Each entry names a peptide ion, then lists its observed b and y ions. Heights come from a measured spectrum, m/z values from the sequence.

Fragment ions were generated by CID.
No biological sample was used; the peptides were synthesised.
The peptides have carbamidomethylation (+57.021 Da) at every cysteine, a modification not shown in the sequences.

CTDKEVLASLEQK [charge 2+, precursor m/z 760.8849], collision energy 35
262.086	6	b2
275.171	8	y2
338.187	2	y6++
367.163	3	b6++
377.113	30	b3
394.729	5	y7++
404.214	7	y3
444.263	39	y8++
459.223	5	b8++
505.208	7	b4
517.298	14	y4
559.282	6	b10++
572.832	6	y10++
604.330	48	y5
630.346	14	y11++
634.250	13	b5
675.367	100	y6
687.832	8	b12++
733.319	48	b6
788.451	55	y7
846.403	29	b7
887.520	46	y8
917.440	48	b8
1004.472	12	b9
1016.562	46	y9
1117.556	13	b10
1144.657	19	y10
1246.598	24	b11
1259.684	11	y11
1374.657	10	b12

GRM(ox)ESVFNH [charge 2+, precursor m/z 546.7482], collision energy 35
156.077	24	y1
214.130	4	b2
270.120	12	y2
289.124	1	b5++
302.148	2	y5++
361.165	5	b3
366.669	9	y6++
412.192	10	b7++
417.188	17	y3
440.187	13	y7++
469.213	23	b8++
490.208	24	b4
516.257	22	y4
577.240	7	b5
603.289	7	y5
676.308	24	b6
823.377	31	b7
879.367	11	y7
937.420	100	b8

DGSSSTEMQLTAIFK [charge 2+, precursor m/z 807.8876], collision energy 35
260.088	3	b3
294.181	52	y2
347.120	2	b4
407.265	38	y3
434.152	7	b5
476.270	1	y8++
478.302	76	y4
535.199	9	b6
579.350	77	y5
591.315	2	y10++
634.831	4	y11++
664.242	18	b7
678.347	16	y12++
692.434	46	y6
721.863	23	y13++
750.374	9	y14++
795.283	25	b8
820.493	47	y7
923.341	20	b9
951.533	100	y8
1036.425	47	b10
1080.576	65	y9
1137.473	58	b11
1181.623	67	y10
1208.510	24	b12
1268.656	43	y11
1321.594	70	b13
1355.688	17	y12
1468.662	26	b14

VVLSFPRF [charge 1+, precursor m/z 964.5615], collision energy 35
312.228	5	b3
322.187	1	y2
399.260	5	b4
419.240	37	y3
546.329	8	b5
566.309	20	y4
643.381	2	b6
653.341	23	y5
766.425	15	y6
799.482	100	b7
865.493	2	y7

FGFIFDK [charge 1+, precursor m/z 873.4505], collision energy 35
262.140	7	y2
352.166	74	b3
409.208	100	y3
465.250	44	b4
522.292	44	y4
612.318	34	b5
669.361	32	y5
726.382	17	y6
727.345	97	b6